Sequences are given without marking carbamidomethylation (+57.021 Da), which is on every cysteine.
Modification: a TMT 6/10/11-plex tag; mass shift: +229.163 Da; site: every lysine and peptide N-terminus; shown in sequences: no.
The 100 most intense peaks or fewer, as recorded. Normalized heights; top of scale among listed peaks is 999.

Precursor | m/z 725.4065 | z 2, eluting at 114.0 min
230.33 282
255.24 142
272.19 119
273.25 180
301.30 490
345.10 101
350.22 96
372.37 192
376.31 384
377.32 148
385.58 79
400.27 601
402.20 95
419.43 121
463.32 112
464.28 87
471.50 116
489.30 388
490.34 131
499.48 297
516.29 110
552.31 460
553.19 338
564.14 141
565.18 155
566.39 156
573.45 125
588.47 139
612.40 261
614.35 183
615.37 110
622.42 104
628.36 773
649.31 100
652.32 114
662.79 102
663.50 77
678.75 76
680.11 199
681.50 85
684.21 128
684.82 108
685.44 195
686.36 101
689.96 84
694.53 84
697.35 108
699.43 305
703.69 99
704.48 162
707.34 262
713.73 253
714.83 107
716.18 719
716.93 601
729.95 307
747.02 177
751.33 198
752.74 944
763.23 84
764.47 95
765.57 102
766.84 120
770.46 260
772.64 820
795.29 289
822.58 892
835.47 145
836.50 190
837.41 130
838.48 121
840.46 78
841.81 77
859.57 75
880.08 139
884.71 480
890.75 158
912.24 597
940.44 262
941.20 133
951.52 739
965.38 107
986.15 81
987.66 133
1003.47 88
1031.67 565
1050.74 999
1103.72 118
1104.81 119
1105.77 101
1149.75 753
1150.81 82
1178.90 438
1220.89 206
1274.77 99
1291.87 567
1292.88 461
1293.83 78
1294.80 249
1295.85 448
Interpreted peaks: 255.24: y2-NH3, 272.19: y2, 273.25: a1, 301.30: b1, 372.37: a2, 376.31: y6^2+, 400.27: b2, 419.43: y3, 471.50: a3, 499.48: b3, 566.39: y4, 628.36: b4, 663.50: y5-NH3, 681.50: b5-H2O, 699.43: b5, 716.18: prec-H2O^2+, 751.33: y6, 770.46: b6, 822.58: y7, 884.71: b7, 951.52: y8, 1031.67: b8, 1050.74: y9, 1149.75: y10, 1150.81: y10 isotope, 1178.90: b9
Peptide: AVVEAANFFPR (confidence 99%)
PTMs: only the fixed ones | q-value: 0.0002 | From protein: NAD(P) transhydrogenase, mitochondrial (PAPYR_8461, B0F474) | Location: 682-692 | Residues the ladder does not order: P10-R11

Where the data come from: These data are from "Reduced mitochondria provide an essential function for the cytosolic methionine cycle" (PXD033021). The sample material stems from Paratrimastix pyriformis. Conditions of this sample: material: cells; tmt channels: differential centrifugation subcellular fractions (LOPIT). Protease for the digest: trypsin. Measured on Orbitrap Fusion (CID). Expect fragment mass errors of up to 0.5 m/z.